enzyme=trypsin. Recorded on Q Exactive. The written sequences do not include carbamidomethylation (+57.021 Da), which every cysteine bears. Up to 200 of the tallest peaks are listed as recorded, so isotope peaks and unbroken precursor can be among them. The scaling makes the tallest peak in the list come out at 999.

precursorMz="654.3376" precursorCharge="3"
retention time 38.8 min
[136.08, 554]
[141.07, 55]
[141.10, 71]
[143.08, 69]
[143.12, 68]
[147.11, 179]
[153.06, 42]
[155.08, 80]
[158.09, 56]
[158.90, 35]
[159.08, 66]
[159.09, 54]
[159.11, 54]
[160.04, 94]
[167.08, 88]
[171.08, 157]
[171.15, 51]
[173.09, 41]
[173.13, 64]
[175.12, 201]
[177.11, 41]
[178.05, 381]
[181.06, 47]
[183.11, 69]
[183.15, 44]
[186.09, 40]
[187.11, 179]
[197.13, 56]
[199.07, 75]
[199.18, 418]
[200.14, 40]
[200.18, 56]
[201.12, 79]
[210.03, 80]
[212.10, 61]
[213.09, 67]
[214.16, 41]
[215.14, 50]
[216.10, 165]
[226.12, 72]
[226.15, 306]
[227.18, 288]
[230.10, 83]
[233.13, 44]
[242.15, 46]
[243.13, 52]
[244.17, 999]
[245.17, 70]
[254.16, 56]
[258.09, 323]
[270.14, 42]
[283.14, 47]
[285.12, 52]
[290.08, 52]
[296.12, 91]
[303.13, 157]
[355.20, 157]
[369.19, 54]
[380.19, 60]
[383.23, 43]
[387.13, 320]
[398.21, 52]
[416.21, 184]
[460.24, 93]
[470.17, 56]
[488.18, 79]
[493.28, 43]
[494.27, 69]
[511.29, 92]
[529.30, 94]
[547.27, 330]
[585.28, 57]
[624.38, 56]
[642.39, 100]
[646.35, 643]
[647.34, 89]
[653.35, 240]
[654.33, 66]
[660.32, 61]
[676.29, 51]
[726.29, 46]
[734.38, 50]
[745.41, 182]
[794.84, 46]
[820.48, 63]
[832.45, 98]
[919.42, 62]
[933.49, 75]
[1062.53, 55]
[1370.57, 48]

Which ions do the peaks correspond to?
147.11 is y1, 244.17 is y2, 187.11 is y3++, 460.24 is y4, 547.27 is y5, 646.35 is y6, 745.41 is y7, 832.45 is y8, 933.49 is y9, 1062.53 is y10, 660.32 is y12++, 227.18 is b2, 529.30 is b5, 642.39 is b6, 226.15 is y2-H2O, 355.20 is y3-H2O, 383.23 is b4-H2O, 511.29 is b5-H2O, 624.38 is b6-H2O, 199.18 is a2, 173.13 is LS-CO internal, 183.11 is LS-H2O internal, 201.12 is LS internal, 214.16 is QL-CO internal, 216.10 is SQ internal, 230.10 is PC-CO internal, 242.15 is QL internal, 258.09 is PC internal, 285.12 is SSQ-H2O internal, 290.08 is CE internal, 303.13 is SSQ internal, 387.13 is PCE internal, 416.21 is LSSQ internal, 488.18 is PCET internal, 200.18 is a2 iso1, 245.17 is y2 iso1, 647.34 is y6 iso1

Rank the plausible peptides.
LLSSQLPCETSVVSSEPK
How sure: 0.99